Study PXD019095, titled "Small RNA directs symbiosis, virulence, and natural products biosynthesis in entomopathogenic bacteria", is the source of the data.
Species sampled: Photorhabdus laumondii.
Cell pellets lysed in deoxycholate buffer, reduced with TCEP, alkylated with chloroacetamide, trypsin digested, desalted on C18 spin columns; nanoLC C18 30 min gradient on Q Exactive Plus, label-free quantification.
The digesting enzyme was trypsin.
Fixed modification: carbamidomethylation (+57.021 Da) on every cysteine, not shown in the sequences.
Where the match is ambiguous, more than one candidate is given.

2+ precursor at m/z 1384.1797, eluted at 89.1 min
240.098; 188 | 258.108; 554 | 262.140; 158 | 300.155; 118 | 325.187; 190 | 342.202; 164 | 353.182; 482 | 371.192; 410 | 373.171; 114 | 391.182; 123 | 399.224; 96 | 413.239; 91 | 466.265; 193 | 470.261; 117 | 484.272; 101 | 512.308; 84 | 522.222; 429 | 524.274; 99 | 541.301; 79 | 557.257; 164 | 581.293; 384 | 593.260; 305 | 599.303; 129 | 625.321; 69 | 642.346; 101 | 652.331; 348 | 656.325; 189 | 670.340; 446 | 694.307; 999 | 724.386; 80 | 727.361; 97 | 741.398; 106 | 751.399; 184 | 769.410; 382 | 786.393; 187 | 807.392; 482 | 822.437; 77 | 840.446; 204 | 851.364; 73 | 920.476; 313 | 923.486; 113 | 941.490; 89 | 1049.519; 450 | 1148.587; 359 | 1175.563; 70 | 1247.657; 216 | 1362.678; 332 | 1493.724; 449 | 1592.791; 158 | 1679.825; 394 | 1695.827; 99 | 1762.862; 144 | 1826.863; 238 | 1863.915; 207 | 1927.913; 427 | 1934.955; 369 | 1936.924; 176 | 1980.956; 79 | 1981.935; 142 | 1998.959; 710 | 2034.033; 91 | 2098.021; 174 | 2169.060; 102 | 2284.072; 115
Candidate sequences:
- EQILDAVATM(ox)SVMDVVELITAMEDK | 99%
Modified residues: oxidation on M10
Molecular formula: C117H199N27O43S3
Calculated mass: 2766.3377 Da
Precursor error: +2.6 ppm
Backbone bonds with an ion: 22 of 24
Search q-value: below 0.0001
Protein match: Large ribosomal subunit protein bL12 (rplL, Q7N9A5)
Taxon: Photorhabdus laumondii
Observed mass: 2766.345 Da
Fragment assignments: 694.307 y(6); 1998.959 y(18); 258.108 b(2); 353.182 b(3)-18; 807.392 y(7); 1049.519 y(9); 1493.724 y(13); 670.340 b(6); 522.222 y(4); 1927.913 y(17); 371.192 b(3); 1679.825 y(15); 581.293 b(5)-18; 769.410 b(7); 1934.955 y(18)-64; 1148.587 y(10); 652.331 b(6)-18; 1362.678 y(12); 920.476 y(8); 593.260 y(5); 1826.863 y(16); 1247.657 y(11); 1863.915 y(17)-64; 840.446 b(8); 466.265 b(4)-18; 240.098 b(2)-18; 751.399 b(7)-18; 2098.021 y(19); 342.202 ILD internal; 1592.791 y(14); 262.140 y(2); 1762.862 y(16)-64; 599.303 b(5); 391.182 y(3); 300.155 LDA internal; 470.261 QILD internal; 2284.072 y(21); 373.171 y(3)-18; 923.486 b(9)-18; 2169.060 y(20); 642.346 a(6); 484.272 b(4); 399.224 LDAV internal; 2034.033 y(19)-64; 413.239 ILDA internal; 941.490 b(9); 822.437 b(8)-18; 1175.563 b(11)